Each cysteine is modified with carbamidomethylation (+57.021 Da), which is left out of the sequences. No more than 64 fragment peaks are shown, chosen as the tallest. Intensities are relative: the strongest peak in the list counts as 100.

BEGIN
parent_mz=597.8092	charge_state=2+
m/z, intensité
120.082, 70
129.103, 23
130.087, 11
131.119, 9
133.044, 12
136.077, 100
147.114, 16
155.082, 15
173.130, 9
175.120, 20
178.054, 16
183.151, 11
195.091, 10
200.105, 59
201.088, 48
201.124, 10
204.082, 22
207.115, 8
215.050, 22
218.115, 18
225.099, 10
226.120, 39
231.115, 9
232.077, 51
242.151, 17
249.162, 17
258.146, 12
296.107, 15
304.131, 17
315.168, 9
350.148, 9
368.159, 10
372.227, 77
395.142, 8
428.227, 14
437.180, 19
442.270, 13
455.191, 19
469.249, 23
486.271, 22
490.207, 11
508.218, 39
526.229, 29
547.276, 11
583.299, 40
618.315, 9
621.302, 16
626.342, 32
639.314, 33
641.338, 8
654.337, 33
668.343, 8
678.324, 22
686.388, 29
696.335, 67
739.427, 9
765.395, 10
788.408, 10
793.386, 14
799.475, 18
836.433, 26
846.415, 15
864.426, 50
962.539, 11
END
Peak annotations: 218.115 = y(2) +QA; 368.159 = b(3) +ETH; 455.191 = b(4) +S; 526.229 = b(5) +A; 639.314 = b(6) +L; 696.335 = b(7) +G; 793.386 = b(8) +P; 864.426 = b(9) +A; 200.105 = y(2)-H2O; 201.088 = y(2)-NH3; 350.148 = b(3)-H2O; 437.180 = b(4)-H2O; 508.218 = b(5)-H2O; 621.302 = b(6)-H2O; 678.324 = b(7)-H2O; 846.415 = b(9)-H2O; 668.343 = a(7); 765.395 = a(8); 836.433 = a(9); 226.120 = int(GPA); 242.151 = int(ALG)
Peptide: ETHSALGPALQA - 99%
Mods: none; Calculated monoisotopic mass: 1193.6041 Da; Mass error: -0.2 ppm; Backbone bonds with an ion: 8 of 11; Measured neutral mass: 1193.604 Da; Cleavage: one end was not made by the enzyme

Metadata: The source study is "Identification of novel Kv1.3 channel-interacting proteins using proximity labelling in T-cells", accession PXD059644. The material is from Homo sapiens. Proximity-labelling proteomics to find proteins interacting with the Kv1.3 potassium channel in Jurkat T cells. TurboID was fused to the N or C terminus of Kv1.3, or to a C-terminal fusion lacking the PDZ-binding motif, and stably expressed. Biotinylated proteins (streptavidin pull-down) and whole-cell proteomes were compared with untransduced control cells (n=3 per group). Sample details: strain: Jurkat clone E6-1; material: cells; medium: RPMI-1640 with 10% FBS. The enzyme used for digestion was trypsin. Acquired on Q Exactive. Fragment m/z values are singly charged equivalents where a charge could be assigned, and as recorded otherwise.